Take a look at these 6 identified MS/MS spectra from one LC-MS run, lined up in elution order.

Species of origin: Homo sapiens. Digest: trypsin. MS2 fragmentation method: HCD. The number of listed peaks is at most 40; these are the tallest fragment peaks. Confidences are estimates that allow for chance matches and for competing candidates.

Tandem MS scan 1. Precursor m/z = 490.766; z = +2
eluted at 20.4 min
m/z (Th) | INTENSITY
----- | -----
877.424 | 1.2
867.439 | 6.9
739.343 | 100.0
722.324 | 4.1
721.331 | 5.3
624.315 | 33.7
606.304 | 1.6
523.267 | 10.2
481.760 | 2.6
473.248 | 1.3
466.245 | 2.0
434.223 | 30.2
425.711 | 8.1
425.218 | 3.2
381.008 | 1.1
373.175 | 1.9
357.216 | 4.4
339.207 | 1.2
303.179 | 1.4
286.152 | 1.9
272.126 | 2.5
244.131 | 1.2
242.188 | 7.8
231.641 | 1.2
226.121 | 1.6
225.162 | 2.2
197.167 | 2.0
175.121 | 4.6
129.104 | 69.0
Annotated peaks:
| m/z | ion |
|---|---|
| 175.121 | y1 |
| 225.162 | b2-NH3 |
| 242.188 | b2 |
| 244.131 | internal-KD |
| 286.152 | y2-NH3 |
| 303.179 | y2 |
| 339.207 | b3-H2O |
| 357.216 | b3 |
| 425.218 | y7-H2O^2 |
| 425.711 | y7-NH3^2 |
| 434.223 | y7^2 |
| 466.245 | y3 |
| 481.760 | precursor-H2O^2 |
| 523.267 | y4 |
| 606.304 | y5-H2O |
| 624.315 | y5 |
| 721.331 | y6-H2O |
| 722.324 | y6-NH3 |
| 739.343 | y6 |
| 867.439 | y7 |
Proposed sequence: LKDTGYQR
Est. probability: 99%
Mods: none
Stretches of unproven order: none

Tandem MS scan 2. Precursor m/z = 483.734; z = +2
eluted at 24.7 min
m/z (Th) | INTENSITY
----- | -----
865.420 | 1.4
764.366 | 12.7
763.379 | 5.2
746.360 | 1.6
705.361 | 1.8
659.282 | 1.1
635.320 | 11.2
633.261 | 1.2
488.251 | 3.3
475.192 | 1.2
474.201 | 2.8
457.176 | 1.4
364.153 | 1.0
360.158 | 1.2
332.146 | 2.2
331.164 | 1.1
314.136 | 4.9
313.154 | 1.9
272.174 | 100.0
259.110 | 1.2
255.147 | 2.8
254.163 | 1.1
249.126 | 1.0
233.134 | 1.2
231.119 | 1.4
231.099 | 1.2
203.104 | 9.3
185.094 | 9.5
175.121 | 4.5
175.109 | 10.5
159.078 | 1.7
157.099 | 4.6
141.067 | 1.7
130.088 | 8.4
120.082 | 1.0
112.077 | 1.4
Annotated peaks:
| m/z | ion |
|---|---|
| 120.082 | immonium F |
| 175.109 | a2 |
| 175.121 | y1 |
| 185.094 | b2-H2O |
| 203.104 | b2 |
| 231.099 | internal-TQ(deam) |
| 249.126 | internal-FT |
| 254.163 | y2-H2O |
| 255.147 | y2-NH3 |
| 272.174 | y2 |
| 314.136 | b3-H2O |
| 332.146 | b3 |
| 364.153 | internal-FTD |
| 488.251 | y4 |
| 635.320 | y5 |
| 746.360 | y6-H2O |
| 764.366 | y6 |
| 865.420 | y7 |
Proposed sequence: TTQ(deam)FTDPR
Est. probability: 99%
Mods: deamidation on Q3
Stretches of unproven order: T5-D6

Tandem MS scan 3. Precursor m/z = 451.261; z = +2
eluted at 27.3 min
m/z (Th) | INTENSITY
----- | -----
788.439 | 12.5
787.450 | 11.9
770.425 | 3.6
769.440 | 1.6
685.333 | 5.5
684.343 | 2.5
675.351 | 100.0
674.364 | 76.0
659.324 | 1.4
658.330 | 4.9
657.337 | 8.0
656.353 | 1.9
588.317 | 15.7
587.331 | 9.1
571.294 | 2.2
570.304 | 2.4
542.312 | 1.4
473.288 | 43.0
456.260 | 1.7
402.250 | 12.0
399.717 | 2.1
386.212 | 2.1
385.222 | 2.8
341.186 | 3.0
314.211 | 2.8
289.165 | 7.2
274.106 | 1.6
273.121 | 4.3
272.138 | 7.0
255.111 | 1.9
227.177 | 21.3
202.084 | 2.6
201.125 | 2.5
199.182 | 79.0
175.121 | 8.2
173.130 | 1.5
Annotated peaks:
| m/z | ion |
|---|---|
| 173.130 | internal-LS-CO |
| 175.121 | y1 |
| 199.182 | a2 |
| 201.125 | internal-LS |
| 227.177 | b2 |
| 272.138 | y2-NH3 |
| 274.106 | internal-SN(deam)A |
| 289.165 | y2 |
| 314.211 | b3 |
| 385.222 | y3-NH3 |
| 402.250 | y3 |
| 456.260 | y4-NH3 |
| 473.288 | y4 |
| 571.294 | y5-NH3 |
| 588.317 | y5 |
| 657.337 | y6-H2O |
| 675.351 | y6 |
| 770.425 | y7-H2O |
| 788.439 | y7 |
Proposed sequence: LLSN(deam)AINR
Est. probability: 98%
Mods: deamidation on N4
From protein: E3 ubiquitin-protein ligase SMURF2 (SMURF2, Q9HAU4)
Stretches of unproven order: none

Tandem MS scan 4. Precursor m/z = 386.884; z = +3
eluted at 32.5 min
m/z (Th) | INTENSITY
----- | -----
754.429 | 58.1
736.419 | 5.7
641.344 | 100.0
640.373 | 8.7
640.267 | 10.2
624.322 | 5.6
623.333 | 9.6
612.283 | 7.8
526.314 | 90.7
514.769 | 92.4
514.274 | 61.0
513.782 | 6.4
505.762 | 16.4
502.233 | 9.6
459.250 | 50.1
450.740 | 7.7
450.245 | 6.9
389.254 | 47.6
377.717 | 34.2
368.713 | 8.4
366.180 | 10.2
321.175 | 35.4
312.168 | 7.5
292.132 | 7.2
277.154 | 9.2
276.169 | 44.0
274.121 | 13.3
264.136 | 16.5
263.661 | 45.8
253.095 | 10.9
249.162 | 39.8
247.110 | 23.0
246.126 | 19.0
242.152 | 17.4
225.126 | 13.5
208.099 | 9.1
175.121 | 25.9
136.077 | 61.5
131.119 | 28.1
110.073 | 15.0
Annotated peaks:
| m/z | ion |
|---|---|
| 110.073 | immonium H |
| 136.077 | immonium Y |
| 175.121 | y1 |
| 225.126 | b2-NH3 |
| 242.152 | b2 |
| 253.095 | internal-N(deam)H |
| 263.661 | y4^2 |
| 264.136 | internal-QY-CO |
| 276.169 | y2 |
| 292.132 | internal-QY |
| 312.168 | y5-H2O^2 |
| 321.175 | y5^2 |
| 366.180 | internal-LN(deam)H |
| 368.713 | y6-H2O^2 |
| 377.717 | y6^2 |
| 389.254 | y3 |
| 450.245 | y7-H2O^2 |
| 450.740 | y7-NH3^2 |
| 459.250 | y7^2 |
| 514.274 | y8-H2O^2 |
| 514.769 | y8-NH3^2 |
| 526.314 | y4 |
| 623.333 | y5-H2O |
| 641.344 | y5 |
| 736.419 | y6-H2O |
| 754.429 | y6 |
Proposed sequence: IQYLN(deam)HITR
Est. probability: 99%
Mods: deamidation on N5
From protein: E3 ubiquitin-protein ligase SMURF2 (SMURF2, Q9HAU4)
Stretches of unproven order: I1-Q2

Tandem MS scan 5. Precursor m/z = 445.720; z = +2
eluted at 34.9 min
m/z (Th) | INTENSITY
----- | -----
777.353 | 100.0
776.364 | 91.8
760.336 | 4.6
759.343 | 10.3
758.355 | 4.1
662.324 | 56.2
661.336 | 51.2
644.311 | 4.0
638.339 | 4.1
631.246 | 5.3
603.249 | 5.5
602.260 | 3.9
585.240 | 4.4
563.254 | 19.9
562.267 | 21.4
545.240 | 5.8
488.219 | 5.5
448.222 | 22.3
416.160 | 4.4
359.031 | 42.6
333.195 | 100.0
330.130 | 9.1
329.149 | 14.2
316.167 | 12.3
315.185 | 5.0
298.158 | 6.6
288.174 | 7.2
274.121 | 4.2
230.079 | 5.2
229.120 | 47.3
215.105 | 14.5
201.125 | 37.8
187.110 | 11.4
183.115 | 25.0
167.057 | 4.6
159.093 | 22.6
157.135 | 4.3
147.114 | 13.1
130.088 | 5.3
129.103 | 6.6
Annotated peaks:
| m/z | ion |
|---|---|
| 129.103 | y1-H2O |
| 130.088 | y1-NH3 |
| 147.114 | y1 |
| 159.093 | immonium W |
| 187.110 | internal-DV-CO |
| 201.125 | a2 |
| 215.105 | internal-DV |
| 229.120 | b2 |
| 315.185 | y2-H2O |
| 316.167 | y2-NH3 |
| 330.130 | internal-DVN(deam) |
| 333.195 | y2 |
| 448.222 | y3 |
| 545.240 | y4-H2O |
| 563.254 | y4 |
| 644.311 | y5-H2O |
| 662.324 | y5 |
| 759.343 | y6-H2O |
| 777.353 | y6 |
Proposed sequence: IDVN(deam)DWK
Est. probability: 98%
Mods: deamidation on N4
From protein: E3 ubiquitin-protein ligase SMURF2 (SMURF2, Q9HAU4)
Stretches of unproven order: none

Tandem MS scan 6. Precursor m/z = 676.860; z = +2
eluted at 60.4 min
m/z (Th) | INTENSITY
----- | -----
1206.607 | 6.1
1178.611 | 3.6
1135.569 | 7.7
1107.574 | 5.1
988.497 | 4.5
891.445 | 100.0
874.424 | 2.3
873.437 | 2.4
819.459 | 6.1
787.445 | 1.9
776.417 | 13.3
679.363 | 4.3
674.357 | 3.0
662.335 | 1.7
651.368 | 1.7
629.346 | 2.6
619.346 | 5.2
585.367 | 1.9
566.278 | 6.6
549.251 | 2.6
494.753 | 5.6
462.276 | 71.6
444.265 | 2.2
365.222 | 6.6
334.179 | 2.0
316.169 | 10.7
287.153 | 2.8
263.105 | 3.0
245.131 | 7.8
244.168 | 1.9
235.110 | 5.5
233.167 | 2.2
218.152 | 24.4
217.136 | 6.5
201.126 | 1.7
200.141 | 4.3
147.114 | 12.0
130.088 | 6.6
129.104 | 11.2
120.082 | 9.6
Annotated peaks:
| m/z | ion |
|---|---|
| 120.082 | immonium F |
| 129.104 | y1-H2O |
| 130.088 | y1-NH3 |
| 147.114 | y1 |
| 200.141 | y2-H2O |
| 201.126 | y2-NH3 |
| 217.136 | internal-PF-CO |
| 218.152 | y2 |
| 235.110 | a2 |
| 245.131 | internal-PF |
| 263.105 | b2 |
| 316.169 | internal-PFA |
| 365.222 | y3 |
| 444.265 | y4-H2O |
| 462.276 | y4 |
| 494.753 | b8^2 |
| 549.251 | b4-NH3 |
| 566.278 | b4 |
| 619.346 | y10^2 |
| 651.368 | a5 |
| 662.335 | b5-NH3 |
| 674.357 | y6 |
| 679.363 | b5 |
| 776.417 | b6 |
| 787.445 | y7 |
| 873.437 | b7-H2O |
| 874.424 | b7-NH3 |
| 891.445 | b7 |
| 988.497 | b8 |
| 1107.574 | a9 |
| 1135.569 | b9 |
| 1178.611 | a10 |
| 1206.607 | b10 |
Proposed sequence: DFFRLPDPFAK
Est. probability: 99%
Mods: none
Stretches of unproven order: F3-R4